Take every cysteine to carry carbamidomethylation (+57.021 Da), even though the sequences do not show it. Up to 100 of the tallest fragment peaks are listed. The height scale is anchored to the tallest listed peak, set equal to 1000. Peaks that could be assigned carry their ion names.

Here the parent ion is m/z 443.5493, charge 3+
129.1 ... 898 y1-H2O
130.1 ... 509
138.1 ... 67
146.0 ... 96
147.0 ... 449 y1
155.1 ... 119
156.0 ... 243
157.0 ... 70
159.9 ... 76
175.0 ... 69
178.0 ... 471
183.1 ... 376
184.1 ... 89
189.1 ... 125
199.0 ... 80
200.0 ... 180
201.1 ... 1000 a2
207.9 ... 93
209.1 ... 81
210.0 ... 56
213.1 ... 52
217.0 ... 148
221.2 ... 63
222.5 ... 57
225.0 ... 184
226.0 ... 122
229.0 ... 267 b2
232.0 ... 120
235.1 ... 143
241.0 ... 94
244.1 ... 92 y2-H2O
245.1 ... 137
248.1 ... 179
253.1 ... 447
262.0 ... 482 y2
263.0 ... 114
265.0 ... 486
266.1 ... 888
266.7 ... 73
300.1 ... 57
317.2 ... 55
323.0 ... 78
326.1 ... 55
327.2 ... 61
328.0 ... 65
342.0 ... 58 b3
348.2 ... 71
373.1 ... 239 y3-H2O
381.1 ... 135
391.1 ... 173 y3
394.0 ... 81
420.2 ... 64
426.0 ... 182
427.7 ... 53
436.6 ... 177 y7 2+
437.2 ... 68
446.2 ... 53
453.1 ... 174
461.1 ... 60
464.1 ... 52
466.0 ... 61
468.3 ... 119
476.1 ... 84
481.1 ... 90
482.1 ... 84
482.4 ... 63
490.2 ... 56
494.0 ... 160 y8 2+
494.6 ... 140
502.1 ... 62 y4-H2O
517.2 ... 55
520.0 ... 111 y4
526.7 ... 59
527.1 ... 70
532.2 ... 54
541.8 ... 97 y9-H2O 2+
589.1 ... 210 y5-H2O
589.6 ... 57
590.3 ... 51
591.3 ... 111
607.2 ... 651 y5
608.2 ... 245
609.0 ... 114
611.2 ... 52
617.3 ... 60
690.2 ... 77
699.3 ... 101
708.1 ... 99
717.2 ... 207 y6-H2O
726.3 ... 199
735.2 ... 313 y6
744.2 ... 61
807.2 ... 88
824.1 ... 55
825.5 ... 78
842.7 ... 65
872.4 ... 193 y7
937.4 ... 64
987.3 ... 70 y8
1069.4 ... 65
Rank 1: LDLDHKSEEDK
Probability: 99%
Modifications: none
Error: +0.4 ppm
Bonds covered: 9 of 10
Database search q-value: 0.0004
Order taken from the database: L1-D2

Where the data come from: Proteins were proteolysed with trypsin. How were the ions fragmented? By HCD. Low-resolution MS/MS; allow 0.5 m/z on fragment masses.